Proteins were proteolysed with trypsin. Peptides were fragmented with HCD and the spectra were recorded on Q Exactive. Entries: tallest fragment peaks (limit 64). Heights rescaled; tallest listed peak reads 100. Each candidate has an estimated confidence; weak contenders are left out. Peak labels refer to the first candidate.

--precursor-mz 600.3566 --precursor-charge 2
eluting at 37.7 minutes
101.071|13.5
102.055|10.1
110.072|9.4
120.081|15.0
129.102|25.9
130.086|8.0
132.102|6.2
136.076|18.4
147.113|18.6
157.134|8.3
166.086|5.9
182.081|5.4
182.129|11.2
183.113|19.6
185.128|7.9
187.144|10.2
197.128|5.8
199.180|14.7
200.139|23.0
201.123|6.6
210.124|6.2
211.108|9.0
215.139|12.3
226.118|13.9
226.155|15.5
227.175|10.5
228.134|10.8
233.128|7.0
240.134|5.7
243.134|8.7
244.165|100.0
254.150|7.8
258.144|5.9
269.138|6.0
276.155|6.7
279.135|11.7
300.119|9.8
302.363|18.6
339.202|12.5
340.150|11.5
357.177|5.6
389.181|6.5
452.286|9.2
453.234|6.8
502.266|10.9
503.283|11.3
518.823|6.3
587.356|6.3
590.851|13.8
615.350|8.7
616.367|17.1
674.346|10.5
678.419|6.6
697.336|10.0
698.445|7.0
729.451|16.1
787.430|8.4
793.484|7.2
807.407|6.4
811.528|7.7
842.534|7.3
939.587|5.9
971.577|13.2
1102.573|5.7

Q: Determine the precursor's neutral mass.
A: 1198.699 Da. Working: subtract the proton mass 1.00728 from the m/z, then multiply by 2.

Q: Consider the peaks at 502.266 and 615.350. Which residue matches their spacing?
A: Gap of 113.084 observed, consistent with residue mass 113.084 for leucine or isoleucine (L/I).

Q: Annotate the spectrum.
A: y1 +K = 147.113 | y2 +P = 244.165 | y6 = 698.445 | y7 +L = 811.528 | y8 +Q = 939.587 | y9++ +P = 518.823 | b3 +YPQ = 389.181 | b4 +L = 502.266 | b5 +I = 615.350 | y1-H2O = 129.102 | y1-NH3 = 130.086 | y2-H2O = 226.155 | a2 = 233.128 | a5 = 587.356 | internal PQL = 339.202 | internal PQLI = 452.286 | imm(Q) = 101.071 | imm(Y) = 136.076

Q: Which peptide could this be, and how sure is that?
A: YPQLIIIDPK
Reliability: 0.99
Probable second peptide in the scan: QVELLLNIEK (2+), giving b2 = 228.134 | y2 = 276.155 | b3 = 357.177 | y4 = 503.283 | y5 = 616.367 | y6 = 729.451 | y7 = 842.534 | y8 = 971.577